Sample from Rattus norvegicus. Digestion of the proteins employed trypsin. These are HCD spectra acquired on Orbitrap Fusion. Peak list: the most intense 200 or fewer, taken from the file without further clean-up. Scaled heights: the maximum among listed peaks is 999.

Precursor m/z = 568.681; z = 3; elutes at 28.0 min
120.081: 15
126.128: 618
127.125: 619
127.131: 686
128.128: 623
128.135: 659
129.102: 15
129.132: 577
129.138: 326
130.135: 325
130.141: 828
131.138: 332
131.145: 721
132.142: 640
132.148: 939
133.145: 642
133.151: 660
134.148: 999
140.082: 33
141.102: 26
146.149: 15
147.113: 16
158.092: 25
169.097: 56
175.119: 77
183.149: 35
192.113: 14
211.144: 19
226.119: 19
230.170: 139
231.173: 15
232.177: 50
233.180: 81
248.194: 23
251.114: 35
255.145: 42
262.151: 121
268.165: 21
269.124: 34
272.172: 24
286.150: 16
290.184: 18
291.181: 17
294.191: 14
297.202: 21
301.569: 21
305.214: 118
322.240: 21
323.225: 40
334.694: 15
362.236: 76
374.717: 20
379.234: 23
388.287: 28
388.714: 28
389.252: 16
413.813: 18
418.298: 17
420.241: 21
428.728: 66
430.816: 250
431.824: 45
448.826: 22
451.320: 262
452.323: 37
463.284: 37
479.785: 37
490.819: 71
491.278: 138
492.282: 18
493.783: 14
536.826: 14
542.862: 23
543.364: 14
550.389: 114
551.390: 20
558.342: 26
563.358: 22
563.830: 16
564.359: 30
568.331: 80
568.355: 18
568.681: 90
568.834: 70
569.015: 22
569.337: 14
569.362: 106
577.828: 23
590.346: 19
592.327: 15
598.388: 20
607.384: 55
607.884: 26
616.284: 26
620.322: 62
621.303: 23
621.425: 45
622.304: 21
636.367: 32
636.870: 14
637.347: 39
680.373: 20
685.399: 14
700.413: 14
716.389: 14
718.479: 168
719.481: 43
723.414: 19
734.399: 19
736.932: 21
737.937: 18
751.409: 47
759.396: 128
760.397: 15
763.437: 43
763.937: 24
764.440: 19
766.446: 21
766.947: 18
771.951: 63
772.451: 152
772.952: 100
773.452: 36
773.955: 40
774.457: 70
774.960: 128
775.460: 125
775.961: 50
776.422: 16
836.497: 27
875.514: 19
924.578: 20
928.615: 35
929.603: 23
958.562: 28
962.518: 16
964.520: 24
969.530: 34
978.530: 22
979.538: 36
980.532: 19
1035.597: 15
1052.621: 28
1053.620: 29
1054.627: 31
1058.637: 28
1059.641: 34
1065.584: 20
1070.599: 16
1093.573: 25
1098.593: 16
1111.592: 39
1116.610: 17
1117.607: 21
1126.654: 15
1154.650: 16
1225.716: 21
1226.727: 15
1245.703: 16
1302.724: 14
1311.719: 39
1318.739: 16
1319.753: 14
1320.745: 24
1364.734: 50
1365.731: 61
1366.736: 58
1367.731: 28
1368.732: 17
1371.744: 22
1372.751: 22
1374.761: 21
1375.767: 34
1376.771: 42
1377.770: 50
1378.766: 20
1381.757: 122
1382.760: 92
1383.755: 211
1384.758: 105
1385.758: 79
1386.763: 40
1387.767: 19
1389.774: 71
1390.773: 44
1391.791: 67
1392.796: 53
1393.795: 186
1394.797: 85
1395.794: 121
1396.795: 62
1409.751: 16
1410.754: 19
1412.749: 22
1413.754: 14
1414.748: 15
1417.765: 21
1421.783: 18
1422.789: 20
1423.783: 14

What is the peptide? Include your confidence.
[TMTpro]-GEERPLPAVK[TMTpro]
How sure: very strong, 99%

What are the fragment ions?
y1 at 451.320, y2 at 550.389, y3 at 621.425, y4 at 718.479, y6 at 928.615, y7++ at 542.862, y8++ at 607.384, b1 at 362.236, b2 at 491.278, b3 at 620.322, b4 at 776.422, b4++ at 388.714, b6++ at 493.783, b8 at 1154.650, b8++ at 577.828, b4-NH3 at 759.396, b5-NH3++ at 428.728, b6-NH3 at 969.530, a2 at 463.284, a3 at 592.327, a8 at 1126.654, parent+++ at 568.681, internal PAV at 268.165, internal PLPA at 379.234, whole tag at 305.214, tag reporter at 126.128, tag reporter at 127.125, tag reporter at 127.131, tag reporter at 128.128, tag reporter at 128.135, tag reporter at 129.132, tag reporter at 129.138, tag reporter at 130.135, tag reporter at 130.141, tag reporter at 131.138, tag reporter at 131.145, tag reporter at 132.142, tag reporter at 132.148, tag reporter at 133.145, tag reporter at 133.151, tag reporter at 134.148, y1 isotope at 452.323, b2 isotope at 492.282, y7++ isotope at 543.364, y2 isotope at 551.390, parent+++ isotope at 569.015, y8++ isotope at 607.884, y4 isotope at 719.481, b4-NH3 isotope at 760.397

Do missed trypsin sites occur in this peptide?
There are none.

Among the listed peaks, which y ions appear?
y1, y2, y3, y4, y6, y7 and y8.